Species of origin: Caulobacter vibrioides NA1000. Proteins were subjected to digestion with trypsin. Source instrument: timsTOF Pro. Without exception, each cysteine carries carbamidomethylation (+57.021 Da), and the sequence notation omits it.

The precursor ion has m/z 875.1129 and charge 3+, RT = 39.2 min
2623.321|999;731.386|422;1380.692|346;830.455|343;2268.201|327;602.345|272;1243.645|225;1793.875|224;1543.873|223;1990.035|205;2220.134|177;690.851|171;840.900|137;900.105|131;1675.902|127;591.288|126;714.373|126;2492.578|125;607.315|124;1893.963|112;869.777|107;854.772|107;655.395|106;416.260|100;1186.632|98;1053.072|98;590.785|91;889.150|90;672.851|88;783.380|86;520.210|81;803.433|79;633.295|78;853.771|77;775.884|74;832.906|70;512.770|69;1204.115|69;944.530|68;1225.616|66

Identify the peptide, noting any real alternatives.
LQVEHPVTEM[Oxidation]VTGQDLVEWQLR
Confidence: very strong, 99%

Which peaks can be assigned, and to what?
416.26,y(3)
590.79,b(10) 2+
591.29,b(10) 2+ isotope
602.35,y(4)
607.32,b(5)
672.85,y(11) 2+
690.85,b(12) 2+
731.39,y(5)
783.38,b(14) 2+
803.43,b(7)
830.46,y(6)
840.90,b(15) 2+
1186.63,y(9)
1225.62,y(10)-H2O
1243.65,y(10)
1380.69,b(12)
1793.88,b(16)
2623.32,precursor

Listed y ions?
y3, y4, y5, y6, y9, y10 and y11.

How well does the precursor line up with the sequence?
+2.2 ppm, based on a calculated m/z of 875.1110.

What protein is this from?
Methylcrotonyl-CoA carboxylase biotin-containing subunit (CCNA_02250, A0A0H3C9X8), residues 298 to 319.

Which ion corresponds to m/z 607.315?
The peak at m/z 607.315 belongs to b(5), i.e. the first 5 residues (LQVEH), charge 1+.